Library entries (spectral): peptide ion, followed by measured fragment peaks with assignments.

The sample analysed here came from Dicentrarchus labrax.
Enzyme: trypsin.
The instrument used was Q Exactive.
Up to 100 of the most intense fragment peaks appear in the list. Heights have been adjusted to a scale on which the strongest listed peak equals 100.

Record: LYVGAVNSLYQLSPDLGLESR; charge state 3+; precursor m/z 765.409
175.119  20.0 y(1); 181.097  5.4
185.092  6.5 int SP; 185.129  10.2
193.097  27.4; 196.767  6.4
199.181  6.0; 201.123  6.1 int SL
202.082  5.4 int NS; 212.103  16.5
213.086  12.4 int PD; 216.582  5.0
221.092  14.9; 233.164  5.3
242.149  9.0 int QL; 249.159  37.5 a(2)
262.151  10.7 y(2); 277.155  23.8 b(2)
292.129  14.5 int YQ; 298.175  5.7 int LSP
311.171  6.5; 323.140  8.5
341.219  5.9; 368.160  30.4
391.195  6.8 y(3); 442.724  6.9
443.736  10.4 y(8)^2; 504.280  17.0 b(5)
561.299  21.5 y(5); 652.026  5.5
674.382  51.3 y(6); 705.362  8.0
735.323  7.0; 787.083  6.9
789.408  18.9 y(7); 820.397  11.2
843.890  16.2; 856.504  12.9
869.438  7.4 y(8)-17; 886.462  100.0 y(8)
899.484  6.5; 899.909  7.6
917.508  11.1 b(9); 920.499  8.9
921.501  12.3; 949.441  11.1
973.493  58.6 y(9); 1086.575  16.1 y(10)
1125.990  5.7; 1167.669  8.7
1214.639  8.1 y(11); 1355.928  6.0
1378.705  9.0
Posterior probability: 99%

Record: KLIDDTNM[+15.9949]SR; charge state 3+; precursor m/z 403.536
84.045  13.3; 84.082  100.0 imm K-17
86.097  91.0 imm L/I; 87.056  20.7 imm N
87.405  6.5; 88.040  29.5 imm D
101.072  8.4; 101.499  6.2
102.056  7.7; 102.064  5.9
110.072  15.0; 110.681  6.8
113.947  6.7; 120.082  7.1
122.575  18.1 y(2)-18^2; 129.019  50.7
129.103  51.4; 136.076  17.1
157.014  42.6; 158.093  10.3 y(1)-17
175.120  25.9 y(1); 185.082  66.7
197.166  15.1; 199.181  15.3
199.525  7.0; 216.099  7.6
217.035  11.5; 217.918  6.3
222.191  6.6; 225.161  8.2 b(2)-17
228.097  7.3; 231.062  11.9
244.142  14.5 y(2)-18; 259.155  28.0
262.152  27.6 y(2); 327.278  12.3 a(3)
337.261  8.0 b(3)-18; 345.189  21.6 y(3)-64
355.271  16.2 b(3); 409.188  26.6 y(3)
442.206  30.0; 442.733  10.8
459.232  25.8 y(4)-64; 470.299  11.5 b(4)
471.436  7.2; 506.204  16.7 y(4)-17
523.232  24.5 y(4); 543.255  12.1
561.307  7.3; 585.326  18.1 b(5)
755.296  8.2; 758.613  7.4
983.503  9.4
Posterior probability: 99%

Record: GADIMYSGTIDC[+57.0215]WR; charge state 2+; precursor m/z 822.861
120.081  4.4; 129.066  19.7 b(2)
129.102  4.7; 136.076  10.5 imm Y
147.113  3.5; 157.134  6.3
158.093  3.4 y(1)-17; 169.134  5.6
172.108  5.3; 175.119  18.2 y(1)
183.113  9.4; 185.128  8.8
187.071  3.8 int AD; 197.128  4.2 int TI-18
201.070  2.5; 201.123  55.1 int DI-28
211.108  4.6; 215.139  4.9 int TI
217.119  3.7; 217.137  8.0 int IM-28
229.118  16.8 int DI; 243.134  4.1
244.093  76.7 b(3); 245.132  6.9 int IM
256.093  2.7; 259.093  3.3
262.139  4.0; 267.116  9.1 int MY-28
274.103  6.7; 282.108  13.5
286.140  3.3; 295.111  2.8 int MY
311.171  6.0; 312.155  11.0
314.171  8.7; 327.166  5.5
329.182  43.6 a(4); 331.125  2.8
344.171  3.6 y(2)-17; 345.177  7.7
347.168  4.1; 357.176  26.1 b(4)
360.158  5.3 int DIM; 361.198  5.5 y(2)
362.135  5.5; 363.187  6.8
367.197  8.2; 375.133  15.4
387.151  2.9; 395.193  9.6
407.156  8.7; 412.219  6.7
417.180  2.6; 426.199  2.6
428.287  2.6; 443.196  3.0
445.172  3.5; 460.222  10.1
470.189  3.2; 475.218  6.3
488.223  7.6; 492.191  3.1
492.245  2.8; 504.201  3.8 y(3)-17
520.241  4.7; 521.229  44.2 y(3)
526.251  5.5; 538.196  6.2
541.226  3.1; 613.282  15.2
619.230  2.9 y(4)-17; 623.286  3.5 a(6)
636.255  21.3 y(4); 651.280  3.2 b(6)
674.839  2.7; 702.352  5.3
703.351  8.0; 749.339  12.4 y(5)
760.351  20.0; 760.864  2.9
815.440  4.4; 850.386  12.1 y(6)
859.419  11.5; 889.399  4.1 y(7)-18
890.388  2.7 y(7)-17; 907.408  55.6 y(7)
930.457  10.3; 952.492  5.4
976.430  8.2 y(8)-18; 994.440  99.5 y(8)
1023.537  2.5; 1045.483  27.8
1139.492  7.8 y(9)-18; 1144.554  6.7
1157.504  100.0 y(9); 1201.574  5.4
1270.535  5.3 y(10)-18; 1288.545  52.2 y(10)
1316.599  9.0; 1417.653  5.4
Posterior probability: 99%